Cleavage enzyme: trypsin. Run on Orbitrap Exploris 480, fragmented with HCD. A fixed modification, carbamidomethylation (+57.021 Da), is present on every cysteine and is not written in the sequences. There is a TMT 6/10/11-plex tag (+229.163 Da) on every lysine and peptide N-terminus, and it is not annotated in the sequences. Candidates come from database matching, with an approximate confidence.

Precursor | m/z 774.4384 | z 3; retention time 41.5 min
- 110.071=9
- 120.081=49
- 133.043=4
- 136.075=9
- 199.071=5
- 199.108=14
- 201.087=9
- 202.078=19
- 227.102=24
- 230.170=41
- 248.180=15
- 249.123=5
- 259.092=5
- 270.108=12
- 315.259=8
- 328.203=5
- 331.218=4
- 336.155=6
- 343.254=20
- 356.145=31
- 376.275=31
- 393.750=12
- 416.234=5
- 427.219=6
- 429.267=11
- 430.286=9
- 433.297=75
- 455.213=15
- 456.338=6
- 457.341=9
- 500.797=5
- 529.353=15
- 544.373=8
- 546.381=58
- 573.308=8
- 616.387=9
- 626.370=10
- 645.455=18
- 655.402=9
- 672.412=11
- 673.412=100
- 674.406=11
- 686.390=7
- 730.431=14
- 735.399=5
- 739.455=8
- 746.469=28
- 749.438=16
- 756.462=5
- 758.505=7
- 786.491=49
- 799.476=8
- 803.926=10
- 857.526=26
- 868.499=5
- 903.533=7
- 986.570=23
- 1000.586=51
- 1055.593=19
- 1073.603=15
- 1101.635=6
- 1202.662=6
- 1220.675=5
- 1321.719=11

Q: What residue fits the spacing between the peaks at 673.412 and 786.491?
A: Observed 113.079, residue mass 113.084, matched to leucine or isoleucine (L/I).

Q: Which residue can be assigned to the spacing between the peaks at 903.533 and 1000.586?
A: The spacing of 97.053 matches proline (P), whose residue mass is 97.053.

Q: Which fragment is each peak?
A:
mz,ion
376.275,y1
433.297,y2
546.381,y3
645.455,y4
903.533,y6
1000.586,y7
500.797,y7^2
1101.635,y8
331.218,b1
430.286,b2
529.353,b3
616.387,b4
673.412,b5
786.491,b6
857.526,b7
986.570,b8
1073.603,b9
1220.675,b10
1321.719,b11
655.402,b5-H2O
1055.593,b9-H2O
1202.662,b10-H2O
199.108,internal TP
201.087,internal AE
227.102,internal PE
249.123,internal FT
259.092,internal EE
336.155,internal SFT
356.145,internal PEE
455.213,internal PEEV
120.081,imm. F
230.170,cleaved tag

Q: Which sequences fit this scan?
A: TVVSGIAESFTPEEVIGK
Match confidence: 0.99

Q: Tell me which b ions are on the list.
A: b1, b2, b3, b4, b5, b6, b7, b8, b9, b10 and b11.

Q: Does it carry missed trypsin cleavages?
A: The peptide contains none.